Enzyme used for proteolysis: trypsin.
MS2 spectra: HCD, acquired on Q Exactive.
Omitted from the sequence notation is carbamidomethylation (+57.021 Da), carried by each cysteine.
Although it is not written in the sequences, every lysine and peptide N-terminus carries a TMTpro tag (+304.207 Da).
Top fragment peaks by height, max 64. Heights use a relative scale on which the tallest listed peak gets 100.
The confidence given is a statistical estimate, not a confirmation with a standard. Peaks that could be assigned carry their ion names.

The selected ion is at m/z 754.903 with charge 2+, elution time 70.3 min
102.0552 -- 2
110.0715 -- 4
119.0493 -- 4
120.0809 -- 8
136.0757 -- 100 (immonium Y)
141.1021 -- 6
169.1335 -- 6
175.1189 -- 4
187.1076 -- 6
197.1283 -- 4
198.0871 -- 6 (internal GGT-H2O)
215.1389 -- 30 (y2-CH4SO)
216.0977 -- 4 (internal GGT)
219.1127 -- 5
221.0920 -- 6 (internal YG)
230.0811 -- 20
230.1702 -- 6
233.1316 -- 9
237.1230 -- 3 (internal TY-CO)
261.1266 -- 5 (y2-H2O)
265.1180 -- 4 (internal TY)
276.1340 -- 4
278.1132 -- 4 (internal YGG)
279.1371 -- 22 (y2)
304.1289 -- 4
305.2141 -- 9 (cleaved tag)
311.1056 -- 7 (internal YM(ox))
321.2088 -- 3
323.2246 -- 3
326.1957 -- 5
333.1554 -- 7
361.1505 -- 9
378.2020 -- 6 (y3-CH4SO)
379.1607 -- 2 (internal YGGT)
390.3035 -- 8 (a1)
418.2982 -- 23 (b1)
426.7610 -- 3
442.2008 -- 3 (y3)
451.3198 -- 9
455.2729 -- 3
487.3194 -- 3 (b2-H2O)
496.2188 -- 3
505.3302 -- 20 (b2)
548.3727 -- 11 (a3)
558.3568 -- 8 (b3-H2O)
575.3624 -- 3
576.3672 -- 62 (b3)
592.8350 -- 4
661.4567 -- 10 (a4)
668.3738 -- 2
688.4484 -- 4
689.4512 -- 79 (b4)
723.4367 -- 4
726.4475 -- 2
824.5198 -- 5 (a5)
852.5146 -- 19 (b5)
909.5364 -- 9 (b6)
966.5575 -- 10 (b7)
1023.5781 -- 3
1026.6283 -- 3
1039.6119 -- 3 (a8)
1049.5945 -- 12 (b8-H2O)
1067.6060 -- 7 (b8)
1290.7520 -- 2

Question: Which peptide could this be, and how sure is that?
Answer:
1. LSAIYGGTYM(ox)L (secure)

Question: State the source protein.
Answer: Rab GDP dissociation inhibitor alpha (GDI1, P31150), residues 241 to 251 (shared; other genes: 1).